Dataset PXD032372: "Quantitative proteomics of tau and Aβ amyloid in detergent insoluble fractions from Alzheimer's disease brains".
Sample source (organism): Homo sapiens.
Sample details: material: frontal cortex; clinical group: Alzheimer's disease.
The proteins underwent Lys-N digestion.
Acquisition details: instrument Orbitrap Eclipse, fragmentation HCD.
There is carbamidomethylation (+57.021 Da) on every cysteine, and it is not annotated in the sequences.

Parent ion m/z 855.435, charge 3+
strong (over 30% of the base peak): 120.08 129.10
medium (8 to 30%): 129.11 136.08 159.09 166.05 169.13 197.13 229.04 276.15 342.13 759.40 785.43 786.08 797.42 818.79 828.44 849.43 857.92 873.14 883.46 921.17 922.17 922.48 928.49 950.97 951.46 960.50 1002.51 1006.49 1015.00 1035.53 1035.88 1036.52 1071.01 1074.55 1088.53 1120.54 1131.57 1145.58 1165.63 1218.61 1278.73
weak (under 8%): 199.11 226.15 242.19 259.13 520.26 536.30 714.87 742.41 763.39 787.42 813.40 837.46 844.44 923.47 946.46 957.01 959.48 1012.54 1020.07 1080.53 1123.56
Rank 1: KPVVEMDGDEMTRIIWQFIKE [secure, 99%]
Modified residues: none
Molecular formula: C115H182N28O34S2
Share of listed intensity explained: 32%
Bond coverage: 12 of 20
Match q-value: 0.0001
From protein: Isocitrate dehydrogenase [NADP], mitochondrial (IDH2, P48735)
Precursor neutral mass: 2563.283 Da
Order taken from the database: M6-D7, G8-D9, E10-I15, K20-E21
Fragment annotation: 120.08 imm. F, 276.15 y2, 1015.00 b17²⁺, 1088.53 b18²⁺, 857.92 b15²⁺, 1218.61 y20²⁺, 159.09 imm. W, 797.42 y12²⁺, 1120.54 y18²⁺, 1071.01 y17²⁺, 849.43 prec-H2O³⁺, 950.97 b16²⁺, 1006.49 y16²⁺, 129.11 imm. R, 883.46 y14²⁺, 536.30 y4, 226.15 b2, 259.13 y2-NH3